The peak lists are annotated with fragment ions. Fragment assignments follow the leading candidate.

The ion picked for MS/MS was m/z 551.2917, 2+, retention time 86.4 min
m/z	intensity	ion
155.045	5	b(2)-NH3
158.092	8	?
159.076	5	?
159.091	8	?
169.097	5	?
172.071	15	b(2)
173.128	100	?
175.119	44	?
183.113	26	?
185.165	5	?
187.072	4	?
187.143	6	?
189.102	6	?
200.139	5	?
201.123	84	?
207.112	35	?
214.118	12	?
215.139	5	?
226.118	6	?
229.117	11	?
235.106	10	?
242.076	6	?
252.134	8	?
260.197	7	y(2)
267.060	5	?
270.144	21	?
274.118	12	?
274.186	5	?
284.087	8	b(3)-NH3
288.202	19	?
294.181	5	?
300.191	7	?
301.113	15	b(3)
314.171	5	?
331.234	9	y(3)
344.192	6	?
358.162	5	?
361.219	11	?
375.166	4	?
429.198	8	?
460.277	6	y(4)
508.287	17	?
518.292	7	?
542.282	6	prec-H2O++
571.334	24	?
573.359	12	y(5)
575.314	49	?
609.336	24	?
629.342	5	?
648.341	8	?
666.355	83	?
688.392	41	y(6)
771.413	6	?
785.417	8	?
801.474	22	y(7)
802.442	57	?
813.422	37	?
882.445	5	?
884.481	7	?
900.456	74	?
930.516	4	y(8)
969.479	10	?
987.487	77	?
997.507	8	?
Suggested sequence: NGELDLEALK (90%)
Modifications: none; Formula: C47H80N12O18; Mass error: -2.3 ppm; Matched intensity: 13%; Backbone bonds with an ion: 7 of 9; Taxon: Ruegeria pomeroyi; Observed mass: 1100.569 Da
Probable co-eluting peptide: ISSFGTFSVR (2+, m/z 550.79): y(1) 175.119, b(2) 201.123, y(2) 274.186, y(3) 361.219, y(4) 508.287, y(5) 609.336, y(6) 666.355, y(7) 813.422, y(8) 900.456, y(9) 987.487

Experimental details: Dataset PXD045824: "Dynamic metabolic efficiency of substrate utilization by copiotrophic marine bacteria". The study covers Alteromonas macleodii and Ruegeria pomeroyi DSS-3. Sample details: strain: DSS-3; material: cells; medium: acetate. enzyme=trypsin. The instrument in this experiment was Orbitrap Fusion.